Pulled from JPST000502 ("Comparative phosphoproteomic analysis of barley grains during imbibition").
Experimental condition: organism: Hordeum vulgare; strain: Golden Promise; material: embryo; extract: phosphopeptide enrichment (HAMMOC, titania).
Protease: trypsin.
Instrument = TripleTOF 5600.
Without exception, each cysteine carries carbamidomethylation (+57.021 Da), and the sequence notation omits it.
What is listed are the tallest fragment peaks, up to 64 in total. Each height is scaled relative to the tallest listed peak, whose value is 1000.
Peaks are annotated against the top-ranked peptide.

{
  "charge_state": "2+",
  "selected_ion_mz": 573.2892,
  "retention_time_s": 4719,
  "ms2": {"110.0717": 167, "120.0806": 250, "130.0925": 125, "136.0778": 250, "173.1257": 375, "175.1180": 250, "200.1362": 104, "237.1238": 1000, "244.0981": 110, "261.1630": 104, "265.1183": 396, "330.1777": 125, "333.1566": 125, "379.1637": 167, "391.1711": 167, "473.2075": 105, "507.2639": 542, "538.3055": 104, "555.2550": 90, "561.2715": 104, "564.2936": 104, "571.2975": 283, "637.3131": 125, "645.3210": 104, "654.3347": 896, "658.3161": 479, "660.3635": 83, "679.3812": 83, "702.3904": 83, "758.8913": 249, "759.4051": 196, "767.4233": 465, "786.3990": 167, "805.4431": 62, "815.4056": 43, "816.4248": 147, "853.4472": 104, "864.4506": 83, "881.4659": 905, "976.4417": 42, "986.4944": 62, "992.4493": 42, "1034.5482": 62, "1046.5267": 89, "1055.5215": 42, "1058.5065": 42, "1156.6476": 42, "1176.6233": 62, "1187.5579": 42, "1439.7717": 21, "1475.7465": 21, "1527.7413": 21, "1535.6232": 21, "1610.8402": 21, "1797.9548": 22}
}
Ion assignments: y1 +R at 175.1180, y4 +GQF at 507.2639, y5 +F at 654.3347, y6 +L at 767.4233, y7 +N at 881.4659, b2 +TY at 265.1183, b3 +N at 379.1637, y5-NH3 at 637.3131, y7-NH3 at 864.4506, a2 at 237.1238, precursor-H2O++ at 564.2936, int FGQ at 333.1566, immonium F at 120.0806, immonium Y at 136.0778
Top candidate: TYNLFGQFR
Confidence: 99%
Theoretical neutral mass: 1144.5665 Da | Mass error: -2.4 ppm | Share of listed intensity explained: 56% | Bond coverage: 5 of 8 | Residues whose order the peaks leave open: T1-Y2, G6-F8